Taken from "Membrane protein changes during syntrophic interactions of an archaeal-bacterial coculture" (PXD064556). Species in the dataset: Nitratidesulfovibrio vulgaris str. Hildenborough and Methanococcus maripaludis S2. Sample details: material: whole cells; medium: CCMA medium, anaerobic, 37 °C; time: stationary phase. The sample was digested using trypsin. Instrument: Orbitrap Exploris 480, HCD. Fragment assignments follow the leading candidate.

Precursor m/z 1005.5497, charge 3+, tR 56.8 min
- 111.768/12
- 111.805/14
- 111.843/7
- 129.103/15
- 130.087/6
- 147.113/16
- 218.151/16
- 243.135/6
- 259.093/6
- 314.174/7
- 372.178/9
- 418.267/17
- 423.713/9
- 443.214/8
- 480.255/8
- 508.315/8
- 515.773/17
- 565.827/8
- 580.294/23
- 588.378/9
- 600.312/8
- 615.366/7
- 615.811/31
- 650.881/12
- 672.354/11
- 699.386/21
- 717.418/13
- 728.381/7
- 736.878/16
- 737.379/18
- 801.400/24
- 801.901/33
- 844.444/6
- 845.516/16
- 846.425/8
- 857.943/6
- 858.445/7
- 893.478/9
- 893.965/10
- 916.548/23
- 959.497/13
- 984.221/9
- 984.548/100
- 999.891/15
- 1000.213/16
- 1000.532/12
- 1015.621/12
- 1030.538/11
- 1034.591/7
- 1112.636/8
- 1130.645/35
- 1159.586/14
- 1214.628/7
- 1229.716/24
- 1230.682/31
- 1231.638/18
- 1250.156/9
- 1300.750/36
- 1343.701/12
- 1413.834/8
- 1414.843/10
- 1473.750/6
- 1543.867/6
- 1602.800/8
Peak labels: 147.113 -> y(1); 218.151 -> y(2); 418.267 -> y(4); 588.378 -> y(6); 717.418 -> y(7); 845.516 -> y(8); 916.548 -> y(9); 1015.621 -> y(10); 508.315 -> y(10)(2+); 1130.645 -> y(11); 565.827 -> y(11)(2+); 1229.716 -> y(12); 615.366 -> y(12)(2+); 1300.750 -> y(13); 650.881 -> y(13)(2+); 1413.834 -> y(14); 600.312 -> b(6); 699.386 -> b(7); 846.425 -> b(8); 423.713 -> b(8)(2+); 959.497 -> b(9); 480.255 -> b(9)(2+); 1030.538 -> b(10); 515.773 -> b(10)(2+); 1159.586 -> b(11); 580.294 -> b(11)(2+); 615.811 -> b(12)(2+); 1343.701 -> b(13); 672.354 -> b(13)(2+); 736.878 -> b(14)(2+); 801.400 -> b(15)(2+); 857.943 -> b(16)(2+); 129.103 -> y(1)-H2O; 130.087 -> y(1)-NH3; 1112.636 -> y(11)-H2O; 243.135 -> int(LE); 259.093 -> int(EE); 314.174 -> int(LAE); 372.178 -> int(LEE); 443.214 -> int(EALE); 737.379 -> b(14)(2+)+i; 801.901 -> b(15)(2+)+i; 858.445 -> b(16)(2+)+i; 1414.843 -> y(14)+i
Suggested sequence: VSRDAAVM(ox)LAEALEEIAVDVAKEAVSLAK
Assignment confidence: high
Runners-up: none
Molecular formula: C130H224N34O45S | Bonds covered: 21 of 28 | From protein: Archaeal histone B (HMmB, Q6LXK3) | Taxon: Methanococcus maripaludis | Neutral mass: 3013.627 Da | Order not fixed by the main ion series: V1-A6, A24-V25, S26-L27